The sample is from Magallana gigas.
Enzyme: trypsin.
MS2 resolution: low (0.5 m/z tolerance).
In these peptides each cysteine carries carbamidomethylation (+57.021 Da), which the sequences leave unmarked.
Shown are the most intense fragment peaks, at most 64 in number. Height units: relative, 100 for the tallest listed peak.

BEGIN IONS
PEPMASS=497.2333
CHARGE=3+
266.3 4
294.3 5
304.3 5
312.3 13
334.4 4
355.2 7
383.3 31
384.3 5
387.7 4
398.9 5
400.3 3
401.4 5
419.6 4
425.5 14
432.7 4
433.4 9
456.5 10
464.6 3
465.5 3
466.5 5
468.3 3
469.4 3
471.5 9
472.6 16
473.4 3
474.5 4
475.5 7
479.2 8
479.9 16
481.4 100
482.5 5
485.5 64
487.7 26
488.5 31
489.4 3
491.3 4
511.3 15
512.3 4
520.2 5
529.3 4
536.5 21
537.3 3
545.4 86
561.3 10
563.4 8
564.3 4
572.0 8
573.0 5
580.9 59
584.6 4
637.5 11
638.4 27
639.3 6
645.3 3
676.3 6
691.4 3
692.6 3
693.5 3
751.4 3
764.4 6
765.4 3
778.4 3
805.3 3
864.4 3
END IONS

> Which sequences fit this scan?
ESLAQREDQEER
Match confidence: confident, 99%
Close rivals: none in contention

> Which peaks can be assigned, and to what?
304.3 is y2; 312.3 is b3-H2O; 383.3 is b4-H2O; 384.3 is b4-H2O isotope; 425.5 is y10³⁺; 433.4 is y3; 456.5 is b8-H2O²⁺; 481.4 is y7²⁺; 511.3 is b5-H2O; 545.4 is y8²⁺; 561.3 is y4; 572.0 is y9-H2O²⁺; 580.9 is y9²⁺; 637.5 is y10²⁺; 676.3 is y5; 805.3 is y6